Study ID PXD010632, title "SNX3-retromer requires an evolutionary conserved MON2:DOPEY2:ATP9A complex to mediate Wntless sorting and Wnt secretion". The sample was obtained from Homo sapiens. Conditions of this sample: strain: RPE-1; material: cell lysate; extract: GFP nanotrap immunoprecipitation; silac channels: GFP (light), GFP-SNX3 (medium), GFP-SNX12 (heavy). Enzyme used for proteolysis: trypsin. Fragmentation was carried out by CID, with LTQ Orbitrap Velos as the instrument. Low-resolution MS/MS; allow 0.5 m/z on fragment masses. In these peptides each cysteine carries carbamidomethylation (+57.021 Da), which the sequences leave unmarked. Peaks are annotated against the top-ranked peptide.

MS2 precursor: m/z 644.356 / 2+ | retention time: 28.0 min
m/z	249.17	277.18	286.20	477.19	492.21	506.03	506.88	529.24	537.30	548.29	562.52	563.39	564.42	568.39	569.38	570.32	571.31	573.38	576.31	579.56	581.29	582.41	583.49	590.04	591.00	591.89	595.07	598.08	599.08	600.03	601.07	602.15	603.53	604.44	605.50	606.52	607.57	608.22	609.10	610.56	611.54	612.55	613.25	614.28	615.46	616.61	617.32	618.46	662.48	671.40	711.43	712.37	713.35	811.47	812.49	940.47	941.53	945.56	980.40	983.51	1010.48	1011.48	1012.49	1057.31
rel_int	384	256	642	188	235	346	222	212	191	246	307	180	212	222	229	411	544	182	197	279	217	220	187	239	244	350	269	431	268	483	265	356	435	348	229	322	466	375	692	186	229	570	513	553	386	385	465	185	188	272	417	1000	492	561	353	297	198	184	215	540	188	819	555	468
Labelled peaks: 712.37 y7; 1011.48 y10; 811.47 y8; 1012.49 y10 M+1; 713.35 y7 M+1; 570.32 y5; 249.17 a2; 812.49 y8 M+1; 940.47 y9; 277.18 b2; 548.29 a5; 569.38 b11 2+; 941.53 y9 M+1; 576.31 b5; 477.19 b4
Matches:
* YLAEVAAGDDK(+4)K(+4): almost certain, 99%
PTMs: a SILAC label on K11 and a SILAC label on K12; Monoisotopic mass: 1286.6958 Da; Explained intensity: 28%; Bond coverage: 6 of 11; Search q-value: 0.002; Residues the ladder does not order: Y1-L2, G8-K11